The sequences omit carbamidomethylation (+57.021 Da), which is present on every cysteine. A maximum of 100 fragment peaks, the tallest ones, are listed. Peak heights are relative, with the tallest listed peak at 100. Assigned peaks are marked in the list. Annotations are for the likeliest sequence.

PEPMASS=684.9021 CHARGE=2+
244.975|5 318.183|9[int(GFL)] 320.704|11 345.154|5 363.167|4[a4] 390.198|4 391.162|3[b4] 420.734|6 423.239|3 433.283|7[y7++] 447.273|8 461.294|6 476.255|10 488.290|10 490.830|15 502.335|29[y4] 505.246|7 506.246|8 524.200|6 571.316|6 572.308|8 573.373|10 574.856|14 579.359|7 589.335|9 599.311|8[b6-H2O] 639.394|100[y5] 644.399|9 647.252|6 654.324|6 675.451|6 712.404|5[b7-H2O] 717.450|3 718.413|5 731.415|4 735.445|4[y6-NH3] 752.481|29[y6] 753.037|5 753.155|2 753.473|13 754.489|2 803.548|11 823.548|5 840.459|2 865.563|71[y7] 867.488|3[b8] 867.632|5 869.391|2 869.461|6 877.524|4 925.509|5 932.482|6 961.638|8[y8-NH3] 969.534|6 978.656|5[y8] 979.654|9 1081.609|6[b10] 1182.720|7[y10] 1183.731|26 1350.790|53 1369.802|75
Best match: EGGFLLLHTLLR
Probability correct: 99%
Runners-up: none found
PTMs: none; Formula: C64H105N17O16; Intensity explained: 41%; Taxon: Homo sapiens; Neutral mass: 1367.790 Da; Residues the ladder does not order: E1-G2, G3-F4, T9-L10, L11-R12

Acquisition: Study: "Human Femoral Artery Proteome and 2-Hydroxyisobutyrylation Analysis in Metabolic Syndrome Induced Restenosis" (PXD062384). The specimen is from Homo sapiens. The sample was digested using trypsin. The instrument used was timsTOF Pro. Multiply charged fragments may be listed at their singly charged m/z, since the data were charge-deconvoluted.